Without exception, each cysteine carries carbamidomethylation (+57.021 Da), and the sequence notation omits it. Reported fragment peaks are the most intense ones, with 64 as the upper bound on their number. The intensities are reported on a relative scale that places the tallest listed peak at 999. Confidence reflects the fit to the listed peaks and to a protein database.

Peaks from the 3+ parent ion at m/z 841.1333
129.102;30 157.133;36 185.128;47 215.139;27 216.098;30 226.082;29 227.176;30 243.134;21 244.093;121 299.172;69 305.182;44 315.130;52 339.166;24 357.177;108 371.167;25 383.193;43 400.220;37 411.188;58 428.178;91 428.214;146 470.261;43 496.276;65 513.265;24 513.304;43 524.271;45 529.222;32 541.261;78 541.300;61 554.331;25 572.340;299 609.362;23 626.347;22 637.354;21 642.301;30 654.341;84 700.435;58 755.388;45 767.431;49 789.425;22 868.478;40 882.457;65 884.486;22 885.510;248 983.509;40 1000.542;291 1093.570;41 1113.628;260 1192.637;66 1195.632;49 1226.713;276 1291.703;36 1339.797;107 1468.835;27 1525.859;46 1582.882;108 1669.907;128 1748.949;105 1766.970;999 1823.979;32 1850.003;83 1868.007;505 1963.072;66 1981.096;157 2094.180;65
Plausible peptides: {"LANELLTPSGGEILIDGQKPGIGTK": "confident, 99%"}
Modifications: none
Precursor error: -0.7 ppm
Intensity explained: 86%
Backbone bonds with an ion: 18 of 24
Precursor neutral mass: 2520.378 Da
Residues whose order the peaks leave open: L1-A2, G17-Q18, P20-I22, G23-K25
Fragment matches:
129.102;30(y1-H2O) 157.133;36(a2) 185.128;47(b2) 215.139;27(int LT) 216.098;30(int NE-CO) 226.082;29(int NE-H2O) 227.176;30(int LL) 243.134;21(int EL) 244.093;121(int NE) 299.172;69(b3) 305.182;44(y3) 315.130;52(int ANE) 339.166;24(int NEL-H2O) 357.177;108(int NEL) 371.167;25(none) 383.193;43(none) 400.220;37(a4) 411.188;58(b4-NH3) 428.178;91(int PSGGE) 428.214;146(b4) 470.261;43(int NELL) 496.276;65(none) 513.265;24(none) 513.304;43(a5) 524.271;45(b5-NH3) 529.222;32(none) 541.261;78(int PSGGEI) 541.300;61(b5) 554.331;25(y6-H2O) 572.340;299(y6) 609.362;23(none) 626.347;22(none) 637.354;21(b6-NH3) 642.301;30(none) 654.341;84(none) 700.435;58(y7) 755.388;45(none) 767.431;49(none) 789.425;22(none) 868.478;40(none) 882.457;65(none) 884.486;22(none) 885.510;248(y9) 983.509;40(y10-NH3) 1000.542;291(y10) 1093.570;41(none) 1113.628;260(y11) 1192.637;66(none) 1195.632;49(none) 1226.713;276(y12) 1291.703;36(none) 1339.797;107(y13) 1468.835;27(y14) 1525.859;46(y15) 1582.882;108(y16) 1669.907;128(y17) 1748.949;105(y18-H2O) 1766.970;999(y18) 1823.979;32(none) 1850.003;83(y19-H2O) 1868.007;505(y19) 1963.072;66(y20-H2O) 1981.096;157(y20) 2094.180;65(y21)

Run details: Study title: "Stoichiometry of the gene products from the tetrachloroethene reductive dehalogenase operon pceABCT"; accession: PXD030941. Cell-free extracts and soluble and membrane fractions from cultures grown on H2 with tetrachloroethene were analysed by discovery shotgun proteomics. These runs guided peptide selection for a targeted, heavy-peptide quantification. enzyme=trypsin. Data acquired on Orbitrap Exploris 480.